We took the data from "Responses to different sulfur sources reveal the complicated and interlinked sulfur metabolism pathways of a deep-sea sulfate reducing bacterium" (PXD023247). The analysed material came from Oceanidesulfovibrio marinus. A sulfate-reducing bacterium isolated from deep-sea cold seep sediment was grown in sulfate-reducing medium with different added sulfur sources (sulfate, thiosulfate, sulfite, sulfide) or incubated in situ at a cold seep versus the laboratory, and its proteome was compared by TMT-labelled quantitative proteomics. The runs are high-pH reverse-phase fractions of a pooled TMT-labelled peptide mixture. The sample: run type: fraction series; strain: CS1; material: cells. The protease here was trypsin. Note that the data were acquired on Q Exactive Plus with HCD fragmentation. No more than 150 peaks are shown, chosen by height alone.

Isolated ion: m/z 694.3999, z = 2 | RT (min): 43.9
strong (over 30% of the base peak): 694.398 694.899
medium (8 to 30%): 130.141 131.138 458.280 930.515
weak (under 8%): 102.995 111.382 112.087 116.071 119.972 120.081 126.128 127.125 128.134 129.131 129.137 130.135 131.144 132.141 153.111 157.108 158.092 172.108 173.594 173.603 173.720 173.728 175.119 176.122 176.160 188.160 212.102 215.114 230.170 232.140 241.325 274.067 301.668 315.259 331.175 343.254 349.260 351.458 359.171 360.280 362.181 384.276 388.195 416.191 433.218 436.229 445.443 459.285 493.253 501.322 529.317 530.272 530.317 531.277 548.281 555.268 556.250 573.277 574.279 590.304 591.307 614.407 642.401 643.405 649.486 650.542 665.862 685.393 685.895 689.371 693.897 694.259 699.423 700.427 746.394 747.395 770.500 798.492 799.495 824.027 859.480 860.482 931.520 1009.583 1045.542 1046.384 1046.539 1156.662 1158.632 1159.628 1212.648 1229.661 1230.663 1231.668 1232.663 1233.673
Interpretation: [+229.1629]-LDAIGVPGGFGR
Est. probability: 0.99
Runners-up: none found
Mods: a TMT 6/10/11-plex tag on the N-terminus; Elemental formula: C60[13C]4H103N16[15N]O17; Precursor error: +2.2 ppm; Explained intensity: 88%; Backbone bonds with an ion: 11 of 11; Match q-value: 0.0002; Measured neutral mass: 1386.785 Da
Explained peaks: 175.119 y1; 232.140 y2; 436.229 y4; 493.253 y5; 590.304 y6; 689.371 y7; 746.394 y8; 859.480 y9; 930.515 y10; 1045.542 y11; 343.254 b1; 458.280 b2; 529.317 b3; 642.401 b4; 699.423 b5; 798.492 b6; 1009.583 b9; 1156.662 b10; 157.108 y1-H2O; 158.092 y1-NH3; 215.114 y2-NH3; 362.181 y3-NH3; 573.277 y6-NH3; 315.259 a1; 501.322 a3; 614.407 a4; 770.500 a6; 685.393 precursor-H2O++; 694.398 precursor++; 212.102 internal PGG; 359.171 internal PGGF; 416.191 internal PGGFG; 112.087 Imm-R-NH3; 120.081 Imm-F; 230.170 tag ion; 126.128 reporter ion; 127.125 reporter ion; 128.134 reporter ion; 129.131 reporter ion; 129.137 reporter ion; 130.135 reporter ion; 130.141 reporter ion; 131.138 reporter ion; 131.144 reporter ion; 132.141 reporter ion isotope; 176.122 y1 isotope; 459.285 b2 isotope; 530.317 b3 isotope; 574.279 y6-NH3 isotope; 591.307 y6 isotope; 643.405 b4 isotope; 685.895 precursor-H2O++ isotope; 694.899 precursor++ isotope; 700.427 b5 isotope; 747.395 y8 isotope; 799.495 b6 isotope; 860.482 y9 isotope; 931.520 y10 isotope; 1046.539 y11 isotope